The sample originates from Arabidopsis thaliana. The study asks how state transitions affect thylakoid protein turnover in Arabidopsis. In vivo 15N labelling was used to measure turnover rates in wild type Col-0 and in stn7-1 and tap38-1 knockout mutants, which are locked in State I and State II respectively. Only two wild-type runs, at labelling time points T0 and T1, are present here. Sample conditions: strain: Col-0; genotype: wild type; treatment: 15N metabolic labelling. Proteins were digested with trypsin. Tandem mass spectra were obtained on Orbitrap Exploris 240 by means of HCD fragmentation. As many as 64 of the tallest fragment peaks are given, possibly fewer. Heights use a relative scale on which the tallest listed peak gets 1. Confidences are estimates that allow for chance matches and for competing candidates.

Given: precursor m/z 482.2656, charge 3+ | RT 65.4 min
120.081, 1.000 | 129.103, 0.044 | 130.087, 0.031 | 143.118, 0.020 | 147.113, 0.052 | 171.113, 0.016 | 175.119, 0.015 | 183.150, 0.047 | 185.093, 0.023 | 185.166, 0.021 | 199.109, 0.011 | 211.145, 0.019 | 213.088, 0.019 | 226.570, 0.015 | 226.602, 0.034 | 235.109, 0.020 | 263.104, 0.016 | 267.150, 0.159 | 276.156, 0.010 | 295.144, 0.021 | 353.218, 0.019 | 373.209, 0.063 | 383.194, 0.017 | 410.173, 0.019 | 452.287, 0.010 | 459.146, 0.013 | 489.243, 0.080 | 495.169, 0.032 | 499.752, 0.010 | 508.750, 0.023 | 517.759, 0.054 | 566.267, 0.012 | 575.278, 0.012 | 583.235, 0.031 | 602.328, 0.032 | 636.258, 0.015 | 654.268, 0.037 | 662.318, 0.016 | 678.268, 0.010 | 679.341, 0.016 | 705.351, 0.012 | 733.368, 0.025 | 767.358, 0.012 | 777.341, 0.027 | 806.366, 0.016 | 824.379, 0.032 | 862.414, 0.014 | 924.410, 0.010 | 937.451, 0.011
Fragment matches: y1 (175.12); y4 (489.24); y5 (602.33); y6 (733.37); y7 (862.41); b2 (171.11); b4-H2O (353.22); a2 (143.12)
Likeliest peptide: VALSIVEMLGQER (90%)
Mods: none | Molecular formula: C62H109N17O20S | Calculated mass: 1443.7755 Da | Precursor error: -0.4 ppm | Explained intensity: 10% | Neutral mass: 1443.775 Da